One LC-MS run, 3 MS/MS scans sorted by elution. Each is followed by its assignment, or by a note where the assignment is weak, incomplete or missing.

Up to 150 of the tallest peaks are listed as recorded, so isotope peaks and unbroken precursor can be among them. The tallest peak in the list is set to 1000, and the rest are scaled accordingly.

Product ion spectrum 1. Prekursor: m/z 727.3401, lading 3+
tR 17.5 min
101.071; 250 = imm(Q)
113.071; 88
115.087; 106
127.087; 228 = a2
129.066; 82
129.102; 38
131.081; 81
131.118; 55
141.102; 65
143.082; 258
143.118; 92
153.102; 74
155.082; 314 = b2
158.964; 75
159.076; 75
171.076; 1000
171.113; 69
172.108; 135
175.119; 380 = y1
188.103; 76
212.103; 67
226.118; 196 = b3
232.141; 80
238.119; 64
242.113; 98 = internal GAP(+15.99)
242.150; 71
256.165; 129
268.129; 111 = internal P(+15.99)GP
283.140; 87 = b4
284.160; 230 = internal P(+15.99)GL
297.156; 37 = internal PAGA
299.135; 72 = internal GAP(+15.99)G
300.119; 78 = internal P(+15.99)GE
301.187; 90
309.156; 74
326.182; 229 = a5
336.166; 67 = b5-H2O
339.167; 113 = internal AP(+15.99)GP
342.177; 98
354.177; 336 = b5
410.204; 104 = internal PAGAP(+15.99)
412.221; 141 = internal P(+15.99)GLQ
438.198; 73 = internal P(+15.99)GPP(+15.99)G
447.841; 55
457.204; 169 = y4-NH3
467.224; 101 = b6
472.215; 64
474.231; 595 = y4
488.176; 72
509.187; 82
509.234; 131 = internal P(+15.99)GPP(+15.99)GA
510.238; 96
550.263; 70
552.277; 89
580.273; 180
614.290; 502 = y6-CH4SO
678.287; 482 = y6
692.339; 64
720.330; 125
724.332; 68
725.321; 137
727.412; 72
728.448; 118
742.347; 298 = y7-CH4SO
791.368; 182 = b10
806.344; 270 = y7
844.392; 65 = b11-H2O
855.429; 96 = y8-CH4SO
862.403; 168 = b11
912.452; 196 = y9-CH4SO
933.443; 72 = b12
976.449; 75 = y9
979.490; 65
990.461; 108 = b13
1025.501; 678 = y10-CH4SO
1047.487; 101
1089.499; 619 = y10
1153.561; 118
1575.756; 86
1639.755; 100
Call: GPAGAP(+15.99)GPP(+15.99)GAAGTP(+15.99)GLQGM(+15.99)P(+15.99)GER
Estimated probability: 65%
Also possible: GPAGAPGP(+15.99)P(+15.99)GAAGTP(+15.99)GLQGM(+15.99)P(+15.99)GER - 5%
The peaks do not settle the modification site.

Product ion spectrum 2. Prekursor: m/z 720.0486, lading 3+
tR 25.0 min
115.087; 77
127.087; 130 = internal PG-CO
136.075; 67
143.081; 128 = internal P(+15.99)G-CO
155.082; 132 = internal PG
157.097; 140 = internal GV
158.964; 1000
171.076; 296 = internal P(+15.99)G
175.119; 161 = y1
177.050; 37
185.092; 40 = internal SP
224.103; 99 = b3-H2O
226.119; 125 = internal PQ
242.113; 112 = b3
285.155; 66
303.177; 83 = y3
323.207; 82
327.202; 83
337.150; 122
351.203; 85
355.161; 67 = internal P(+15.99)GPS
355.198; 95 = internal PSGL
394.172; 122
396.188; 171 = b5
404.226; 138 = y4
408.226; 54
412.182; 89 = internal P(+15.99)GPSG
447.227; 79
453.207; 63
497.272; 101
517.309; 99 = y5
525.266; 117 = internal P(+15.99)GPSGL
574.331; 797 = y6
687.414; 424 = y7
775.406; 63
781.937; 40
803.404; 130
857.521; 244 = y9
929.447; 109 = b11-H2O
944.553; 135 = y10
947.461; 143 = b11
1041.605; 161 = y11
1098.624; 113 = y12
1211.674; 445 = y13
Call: GSPGPQGPP(+15.99)GVP(+15.99)GPSGLIGITGAR
Estimated probability: 40%
Also possible: GSP(+15.99)GPQGPPGVP(+15.99)GPSGLIGITGAR - 20%; GSPGP(+15.99)QGPPGVP(+15.99)GPSGLIGITGAR - 10%
The peaks do not settle the modification site.

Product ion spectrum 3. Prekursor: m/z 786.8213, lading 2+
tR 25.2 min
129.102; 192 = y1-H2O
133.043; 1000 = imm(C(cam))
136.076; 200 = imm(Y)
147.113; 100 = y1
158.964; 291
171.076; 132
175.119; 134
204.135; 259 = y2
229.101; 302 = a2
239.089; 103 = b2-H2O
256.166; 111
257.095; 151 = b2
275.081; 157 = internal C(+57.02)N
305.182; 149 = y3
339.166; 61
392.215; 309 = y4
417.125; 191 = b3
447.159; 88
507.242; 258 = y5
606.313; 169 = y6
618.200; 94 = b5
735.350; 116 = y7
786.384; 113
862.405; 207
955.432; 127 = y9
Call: C(+39.99)IC(+57.02)NSGYEVDSTGK
Estimated probability: 75%
Also possible: nothing close

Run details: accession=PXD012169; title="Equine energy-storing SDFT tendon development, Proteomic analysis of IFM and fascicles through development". The sample was sourced from Equus caballus. Sample conditions: material: superficial digital flexor tendon interfascicular matrix. Cleaved with trypsin. Data acquired on Q Exactive.